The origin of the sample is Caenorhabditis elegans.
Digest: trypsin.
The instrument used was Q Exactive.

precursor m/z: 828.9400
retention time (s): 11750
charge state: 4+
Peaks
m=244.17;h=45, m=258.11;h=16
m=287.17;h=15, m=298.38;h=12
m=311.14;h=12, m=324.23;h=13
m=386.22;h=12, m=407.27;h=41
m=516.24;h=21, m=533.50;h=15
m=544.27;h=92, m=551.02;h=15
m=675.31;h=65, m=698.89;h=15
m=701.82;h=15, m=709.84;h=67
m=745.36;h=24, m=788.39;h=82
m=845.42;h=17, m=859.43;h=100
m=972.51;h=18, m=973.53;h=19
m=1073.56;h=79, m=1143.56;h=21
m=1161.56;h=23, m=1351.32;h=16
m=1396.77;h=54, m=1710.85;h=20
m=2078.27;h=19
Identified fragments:
244.17 → y2
544.27 → y5
675.31 → y6
788.39 → y7
859.43 → y8
972.51 → y9
1073.56 → y10
1396.77 → y13
698.89 → y13++
1161.56 → b11
709.84 → b13++
745.36 → b14++
845.42 → b16++
1143.56 → b11-H2O
258.11 → int. QE
324.23 → int. PLI
Top candidate: AFITHGGYNSLQEAISAGVPLITIALMGDQPK (good)
PTMs: none; Elemental formula: C149H238N38O45S; Matched intensity: 76%; Bond coverage: 12 of 31; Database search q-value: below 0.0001; Protein: UDP-glucuronosyltransferase (ugt-61, O16276); Neutral mass: 3311.731 Da; Order not fixed by the main ion series: A1-L11, Q12-E13, I15-S16, A17-V19, P20-I22, G28-Q30, P31-K32